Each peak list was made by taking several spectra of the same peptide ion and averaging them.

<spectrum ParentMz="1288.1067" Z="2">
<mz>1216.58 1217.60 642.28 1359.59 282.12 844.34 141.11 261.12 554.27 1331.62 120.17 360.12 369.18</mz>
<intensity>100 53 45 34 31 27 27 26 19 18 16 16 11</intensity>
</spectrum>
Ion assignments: 120.17 immonium F, 141.11 a2+, 282.12 b3-H2O+, 642.28 b6+, 1216.58 y10+, 1217.60 y10+ isotope, 1331.62 y11+, 1359.59 b12+
Call: APMIDNPDFKDDPYIYAFDSLK
Confidence in the match: uncertain, 60%
Other contenders: none close

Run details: The sample was prepared from Zea mays. The spectra were recorded with HCD fragmentation. Fragment masses are of low resolution, good to about 0.5 m/z.